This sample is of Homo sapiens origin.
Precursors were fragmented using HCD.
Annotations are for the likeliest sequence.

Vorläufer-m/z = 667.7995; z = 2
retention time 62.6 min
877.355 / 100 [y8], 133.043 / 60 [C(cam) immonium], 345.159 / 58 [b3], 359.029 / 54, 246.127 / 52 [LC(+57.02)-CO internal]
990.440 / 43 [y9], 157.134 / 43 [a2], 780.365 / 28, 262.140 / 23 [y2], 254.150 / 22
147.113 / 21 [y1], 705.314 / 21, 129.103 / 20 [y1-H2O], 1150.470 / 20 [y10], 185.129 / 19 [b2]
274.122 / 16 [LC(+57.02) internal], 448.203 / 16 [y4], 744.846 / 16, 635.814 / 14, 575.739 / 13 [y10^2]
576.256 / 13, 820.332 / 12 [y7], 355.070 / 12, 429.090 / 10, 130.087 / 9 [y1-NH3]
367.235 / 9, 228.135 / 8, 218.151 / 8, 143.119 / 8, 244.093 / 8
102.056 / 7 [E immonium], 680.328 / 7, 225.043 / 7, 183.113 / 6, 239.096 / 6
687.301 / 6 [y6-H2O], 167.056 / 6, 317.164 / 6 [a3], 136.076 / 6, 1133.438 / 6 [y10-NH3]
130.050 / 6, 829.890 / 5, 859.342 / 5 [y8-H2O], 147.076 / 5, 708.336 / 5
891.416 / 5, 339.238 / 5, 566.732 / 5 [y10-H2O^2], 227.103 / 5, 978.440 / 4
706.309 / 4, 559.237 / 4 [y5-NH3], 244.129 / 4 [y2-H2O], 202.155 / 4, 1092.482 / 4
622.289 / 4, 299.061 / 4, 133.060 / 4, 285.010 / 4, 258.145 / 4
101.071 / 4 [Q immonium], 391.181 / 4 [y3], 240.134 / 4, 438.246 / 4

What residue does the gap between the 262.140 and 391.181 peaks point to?
The separation is 129.041, consistent with glutamate (E) at residue mass 129.043.

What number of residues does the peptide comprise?
Its length is 12 residues.

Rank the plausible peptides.
ALC(+57.02)IGDEQGEN(+0.98)K, confident

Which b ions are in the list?
b2 and b3.

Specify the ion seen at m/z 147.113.
m/z 147.113 = y1; the last residue (K), charge 1+.

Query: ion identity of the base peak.
For m/z 877.355, the assignment is y8: the last 8 residues (GDEQGENK), charge 1+.